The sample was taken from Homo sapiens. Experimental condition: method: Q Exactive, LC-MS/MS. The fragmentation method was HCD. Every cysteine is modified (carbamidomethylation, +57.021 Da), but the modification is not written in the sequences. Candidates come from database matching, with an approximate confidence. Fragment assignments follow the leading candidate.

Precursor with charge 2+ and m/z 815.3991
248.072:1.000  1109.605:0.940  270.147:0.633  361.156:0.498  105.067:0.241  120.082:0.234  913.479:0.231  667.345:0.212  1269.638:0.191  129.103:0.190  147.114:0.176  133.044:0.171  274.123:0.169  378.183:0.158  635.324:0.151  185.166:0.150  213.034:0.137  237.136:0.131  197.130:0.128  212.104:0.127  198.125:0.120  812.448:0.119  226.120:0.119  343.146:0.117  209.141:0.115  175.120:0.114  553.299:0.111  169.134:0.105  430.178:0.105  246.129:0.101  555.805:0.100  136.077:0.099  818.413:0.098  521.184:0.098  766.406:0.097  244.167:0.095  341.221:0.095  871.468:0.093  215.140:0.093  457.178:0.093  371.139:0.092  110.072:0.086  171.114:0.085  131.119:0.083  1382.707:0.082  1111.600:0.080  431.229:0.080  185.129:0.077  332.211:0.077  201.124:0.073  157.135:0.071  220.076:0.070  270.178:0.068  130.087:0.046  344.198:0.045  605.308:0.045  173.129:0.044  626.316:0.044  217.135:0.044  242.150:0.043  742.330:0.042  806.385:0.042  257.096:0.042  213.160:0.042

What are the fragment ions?
mz,ion
147.114,y(1) +K
553.299,y(5)
667.345,y(6) +N
766.406,y(7) +V
913.479,y(8) +F
1109.605,y(10) +PV
1269.638,y(11) +C
635.324,y(11)^2
1382.707,y(12) +L
248.072,b(2) +SC
361.156,b(3) +L
521.184,b(4) +C
129.103,y(1)-H2O
130.087,y(1)-NH3
626.316,y(11)-H2O^2
343.146,b(3)-H2O
220.076,a(2)
806.385,prec-H2O^2
169.134,int(PV-CO)
197.130,int(PV)
246.129,int(CL-CO)
274.123,int(CL)
344.198,int(PVF)
120.082,immonium F
133.044,immonium C(cam)

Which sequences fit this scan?
1. SCLCPVFVNTGFTK, probability 99%

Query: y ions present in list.
y1, y5, y6, y7, y8, y10, y11 and y12.